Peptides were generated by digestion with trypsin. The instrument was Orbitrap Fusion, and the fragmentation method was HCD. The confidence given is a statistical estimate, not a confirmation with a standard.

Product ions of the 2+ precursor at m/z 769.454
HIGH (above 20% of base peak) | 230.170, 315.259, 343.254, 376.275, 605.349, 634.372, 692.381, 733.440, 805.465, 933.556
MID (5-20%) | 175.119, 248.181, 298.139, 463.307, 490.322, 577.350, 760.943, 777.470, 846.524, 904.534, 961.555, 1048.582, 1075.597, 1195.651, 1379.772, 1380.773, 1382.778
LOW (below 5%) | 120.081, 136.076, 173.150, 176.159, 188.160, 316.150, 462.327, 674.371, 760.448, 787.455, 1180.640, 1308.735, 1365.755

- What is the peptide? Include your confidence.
  (tmt)-LFDSIVGNSK(tmt)
Posterior probability: 0.99

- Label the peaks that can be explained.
  * 120.081 = imm(F)
* 230.170 = whole tag
* 298.139 = internal DSI-H2O
* 315.259 = a1
* 316.150 = internal DSI
* 343.254 = b1
* 376.275 = y1
* 462.327 = a2
* 463.307 = y2
* 490.322 = b2
* 577.350 = y3
* 605.349 = b3
* 634.372 = y4
* 674.371 = b4-H2O
* 692.381 = b4
* 733.440 = y5
* 760.448 = precursor-H2O++
* 760.943 = precursor-NH3++
* 777.470 = a5
* 787.455 = b5-H2O
* 805.465 = b5
* 846.524 = y6
* 904.534 = b6
* 933.556 = y7
* 961.555 = b7
* 1048.582 = y8
* 1075.597 = b8
* 1195.651 = y9

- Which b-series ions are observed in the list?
  b1, b2, b3, b4, b5, b6, b7 and b8.

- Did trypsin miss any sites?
  Zero missed sites.

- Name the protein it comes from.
  1-phosphatidylinositol 4,5-bisphosphate phosphodiesterase classes I and II (Plc21C, P25455), residues 229 to 238.

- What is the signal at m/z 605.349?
  m/z 605.349 corresponds to b3, i.e. the first 3 residues (LFD), charge 1+.